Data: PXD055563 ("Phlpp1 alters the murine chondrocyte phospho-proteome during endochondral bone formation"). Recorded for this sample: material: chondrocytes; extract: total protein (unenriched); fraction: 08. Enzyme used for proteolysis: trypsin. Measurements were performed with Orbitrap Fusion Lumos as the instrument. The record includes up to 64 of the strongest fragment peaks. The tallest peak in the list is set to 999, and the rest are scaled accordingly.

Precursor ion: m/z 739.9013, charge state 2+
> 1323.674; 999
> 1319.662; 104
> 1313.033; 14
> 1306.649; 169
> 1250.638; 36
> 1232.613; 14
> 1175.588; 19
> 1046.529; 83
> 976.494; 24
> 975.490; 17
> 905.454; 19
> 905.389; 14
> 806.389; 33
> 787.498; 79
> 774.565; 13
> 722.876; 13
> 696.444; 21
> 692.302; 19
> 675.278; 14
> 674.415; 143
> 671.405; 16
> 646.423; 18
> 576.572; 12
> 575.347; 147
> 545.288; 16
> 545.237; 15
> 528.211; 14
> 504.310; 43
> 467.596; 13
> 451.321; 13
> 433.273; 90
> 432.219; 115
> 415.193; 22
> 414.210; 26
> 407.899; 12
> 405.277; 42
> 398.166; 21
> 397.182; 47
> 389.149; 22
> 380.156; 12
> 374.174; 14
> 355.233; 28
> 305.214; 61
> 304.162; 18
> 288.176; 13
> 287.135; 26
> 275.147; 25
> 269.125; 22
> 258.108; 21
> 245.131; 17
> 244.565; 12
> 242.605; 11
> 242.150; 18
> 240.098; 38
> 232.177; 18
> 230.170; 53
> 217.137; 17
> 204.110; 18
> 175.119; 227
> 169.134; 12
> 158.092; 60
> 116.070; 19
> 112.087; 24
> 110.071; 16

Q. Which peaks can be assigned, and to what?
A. 112.087 is R-NH3 immonium | 158.092 is y1-NH3 | 175.119 is y1 | 242.150 is int AAV | 287.135 is y2-NH3 | 304.162 is y2 | 305.214 is cleaved tag | 355.233 is int AAVL | 374.174 is int LME | 389.149 is int MEQ | 405.277 is a1 | 414.210 is y3-H2O | 415.193 is y3-NH3 | 432.219 is y3 | 433.273 is b1 | 504.310 is b2 | 575.347 is b3 | 646.423 is a4 | 674.415 is b4 | 675.278 is y5-NH3 | 692.302 is y5 | 787.498 is b5 | 975.490 is y8 | 1046.529 is y9

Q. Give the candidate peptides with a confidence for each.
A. [TMTpro]-QAAVLMEQER
Chance of being right: 99%

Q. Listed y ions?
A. y1, y2, y3, y5, y8 and y9.

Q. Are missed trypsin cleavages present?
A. None present.

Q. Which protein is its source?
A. Splicing factor 3B subunit 2 (Sf3b2, Q3UJB0), residues 166 to 175.

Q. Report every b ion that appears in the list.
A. b1, b2, b3, b4 and b5.